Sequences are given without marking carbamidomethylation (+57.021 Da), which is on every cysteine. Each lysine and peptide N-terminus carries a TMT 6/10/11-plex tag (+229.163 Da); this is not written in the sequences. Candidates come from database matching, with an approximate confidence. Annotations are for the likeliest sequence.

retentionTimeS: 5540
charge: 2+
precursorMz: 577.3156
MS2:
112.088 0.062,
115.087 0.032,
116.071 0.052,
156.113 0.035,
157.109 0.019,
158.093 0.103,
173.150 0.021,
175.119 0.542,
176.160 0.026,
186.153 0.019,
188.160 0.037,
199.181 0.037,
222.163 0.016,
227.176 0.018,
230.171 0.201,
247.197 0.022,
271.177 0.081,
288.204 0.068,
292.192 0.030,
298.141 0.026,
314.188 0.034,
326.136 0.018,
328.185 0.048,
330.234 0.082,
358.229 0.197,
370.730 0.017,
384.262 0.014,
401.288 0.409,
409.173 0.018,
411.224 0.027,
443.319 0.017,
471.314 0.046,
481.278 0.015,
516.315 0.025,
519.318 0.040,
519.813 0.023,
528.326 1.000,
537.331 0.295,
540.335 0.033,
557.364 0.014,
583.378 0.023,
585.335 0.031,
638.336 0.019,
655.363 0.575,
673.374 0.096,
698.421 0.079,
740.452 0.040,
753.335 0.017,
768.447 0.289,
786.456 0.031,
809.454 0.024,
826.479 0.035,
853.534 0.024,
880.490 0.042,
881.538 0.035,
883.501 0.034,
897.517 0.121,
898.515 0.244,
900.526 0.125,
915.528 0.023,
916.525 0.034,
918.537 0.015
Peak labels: 112.088 imm(R-NH3), 157.109 y1-H2O, 158.093 y1-NH3, 175.119 y1, 199.181 internal LI-CO, 227.176 internal LI, 230.171 intact tag, 271.177 y2-NH3, 288.204 y2, 330.234 a1, 358.229 b1, 384.262 y3-NH3, 401.288 y3, 443.319 a2, 471.314 b2, 516.315 y4, 528.326 p-H3PO4++, 540.335 b3-H3PO4, 585.335 y5-H3PO4, 655.363 b4-H3PO4, 698.421 y6-H3PO4, 753.335 b4, 768.447 b5-H3PO4, 881.538 b6-H3PO4
Proposed sequence: QIS[Phospho]DLIR
Certainty: 0.99
Calculated monoisotopic mass: 1152.6107 Da; Mass error: +5.2 ppm; Cleavages seen: 6 of 6; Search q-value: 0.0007; From protein: Bridge-like lipid transfer protein family member 1 (Bltp1, A2AAE1); Observed mass: 1152.617 Da

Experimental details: Source organism: Mus musculus. The sample: method: TMT labelled, phosphopeptide enrichment, LC-MS/MS. The proteins had been digested by trypsin. Fragmentation = HCD.